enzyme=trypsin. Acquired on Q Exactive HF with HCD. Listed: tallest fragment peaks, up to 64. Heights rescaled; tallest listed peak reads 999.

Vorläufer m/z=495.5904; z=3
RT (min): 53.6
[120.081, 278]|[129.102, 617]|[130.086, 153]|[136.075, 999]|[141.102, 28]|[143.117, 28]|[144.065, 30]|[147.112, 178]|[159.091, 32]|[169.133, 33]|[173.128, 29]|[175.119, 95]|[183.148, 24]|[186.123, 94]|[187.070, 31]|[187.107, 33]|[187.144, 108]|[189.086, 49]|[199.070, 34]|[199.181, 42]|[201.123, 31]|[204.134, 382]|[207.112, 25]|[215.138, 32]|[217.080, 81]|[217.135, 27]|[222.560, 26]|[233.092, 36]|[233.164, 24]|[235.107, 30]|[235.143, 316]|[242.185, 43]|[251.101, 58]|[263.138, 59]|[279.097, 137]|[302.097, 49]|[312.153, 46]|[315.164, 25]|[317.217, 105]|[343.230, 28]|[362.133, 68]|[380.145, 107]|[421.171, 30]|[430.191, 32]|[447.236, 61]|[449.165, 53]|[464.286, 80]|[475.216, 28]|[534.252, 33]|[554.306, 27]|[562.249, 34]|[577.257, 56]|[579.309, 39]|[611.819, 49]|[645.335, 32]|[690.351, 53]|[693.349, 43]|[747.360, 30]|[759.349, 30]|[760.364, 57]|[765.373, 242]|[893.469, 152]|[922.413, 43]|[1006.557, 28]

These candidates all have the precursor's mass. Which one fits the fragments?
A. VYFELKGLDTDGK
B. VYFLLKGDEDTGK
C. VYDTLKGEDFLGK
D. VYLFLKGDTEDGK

Final answer: C, VYDTLKGEDFLGK.

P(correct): 99%
Fragment annotation:
120.081,imm. F
129.102,y1-H2O
130.086,y1-NH3
136.075,imm. Y
147.112,y1
186.123,y2-H2O
187.070,GE internal
187.107,y2-NH3
187.144,TL-CO internal
189.086,DT-CO internal
199.070,DT-H2O internal
204.134,y2
215.138,TL internal
217.080,DT internal
235.143,a2
242.185,LK internal
251.101,YD-CO internal
263.138,b2
279.097,YD internal
302.097,GED internal
315.164,KGE internal
317.217,y3
343.230,TLK internal
362.133,YDT-H2O internal
380.145,YDT internal
430.191,KGED internal
447.236,y8++
449.165,GEDF internal
464.286,y4
554.306,y10++
579.309,y5
611.819,y11++
690.351,y6-H2O
693.349,y12++
747.360,y7-H2O
765.373,y7
893.469,y8
1006.557,y9